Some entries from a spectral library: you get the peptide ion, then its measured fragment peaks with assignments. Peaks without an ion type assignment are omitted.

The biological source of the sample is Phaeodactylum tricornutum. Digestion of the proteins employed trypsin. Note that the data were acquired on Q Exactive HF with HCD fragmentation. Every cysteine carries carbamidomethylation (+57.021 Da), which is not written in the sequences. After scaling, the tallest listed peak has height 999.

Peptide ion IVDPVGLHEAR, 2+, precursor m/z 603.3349
102.055 / 252 = Imm-E
110.071 / 261 = Imm-H
158.093 / 278 = y1-NH3
175.119 / 999 = y1
185.165 / 709 = a2
213.160 / 256 = b2
246.155 / 139 = y2
439.744 / 272 = y8++
512.259 / 131 = y4
682.364 / 605 = y6
781.433 / 127 = y7
878.491 / 690 = y8
993.514 / 152 = y9
994.514 / 153 = y9 isotope
How sure: very strong

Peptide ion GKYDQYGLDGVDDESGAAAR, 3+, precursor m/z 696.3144
101.071 / 960 = Imm-Q
136.075 / 534 = Imm-Y
158.092 / 191 = y1-NH3
175.119 / 760 = y1
186.123 / 244 = b2
246.155 / 126 = y2
286.139 / 146 = internal GLD
317.193 / 183 = y3
445.251 / 564 = y5
464.210 / 120 = b4
532.283 / 999 = y6
643.311 / 182 = y7-H2O
661.326 / 495 = y7
776.353 / 475 = y8
873.366 / 140 = y9-H2O
891.375 / 915 = y9
1047.465 / 134 = y11
1097.488 / 189 = b10
How sure: very strong

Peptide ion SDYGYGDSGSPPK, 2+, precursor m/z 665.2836
129.102 / 128 = y1-H2O
130.086 / 46 = y1-NH3
136.076 / 999 = Imm-Y
147.113 / 92 = y1
175.071 / 65 = a2
193.097 / 61 = internal YG-CO
203.066 / 81 = b2
221.093 / 74 = internal YG
226.155 / 37 = y2-H2O
244.165 / 200 = y2
251.103 / 49 = internal DY-CO
279.096 / 12 = internal DY
323.207 / 48 = y3-H2O
336.120 / 32 = internal DYG
341.218 / 712 = y3
348.119 / 18 = b3-H2O
405.140 / 13 = b4-H2O
423.151 / 38 = b4
428.250 / 46 = y4
485.276 / 23 = y5
572.304 / 86 = y6
687.326 / 31 = y7
726.333 / 13 = y8-H2O
744.350 / 150 = y8
907.415 / 75 = y9
964.432 / 120 = y10
1127.496 / 15 = y11
How sure: very strong

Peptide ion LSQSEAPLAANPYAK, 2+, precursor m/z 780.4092
101.071 / 709 = Imm-Q
102.055 / 155 = Imm-E
129.102 / 500 = y1-H2O
130.087 / 127 = y1-NH3
136.075 / 760 = Imm-Y
147.113 / 408 = y1
183.112 / 116 = b2-H2O
201.123 / 148 = b2
218.150 / 209 = y2
282.180 / 154 = internal APL
353.219 / 168 = internal APLA
478.269 / 999 = y4
592.310 / 155 = y5
663.335 / 132 = y6
734.375 / 137 = y7
944.512 / 899 = y9
1015.554 / 424 = y10
How sure: very strong

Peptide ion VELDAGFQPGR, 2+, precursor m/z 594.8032
101.071 / 187 = Imm-Q
102.055 / 265 = Imm-E
120.081 / 833 = Imm-F
127.087 / 107 = internal PG-CO
129.066 / 100 = internal AG
155.081 / 70 = internal PG
158.093 / 72 = y1-NH3
175.119 / 934 = y1
187.070 / 106 = internal DA
201.123 / 999 = a2
226.118 / 65 = internal QP
229.118 / 882 = b2
244.091 / 86 = internal DAG
312.166 / 355 = y3-NH3
329.192 / 453 = y3
457.248 / 108 = y4
604.324 / 65 = y5
661.336 / 512 = y6
732.383 / 638 = y7
847.404 / 391 = y8
960.489 / 437 = y9
How sure: very strong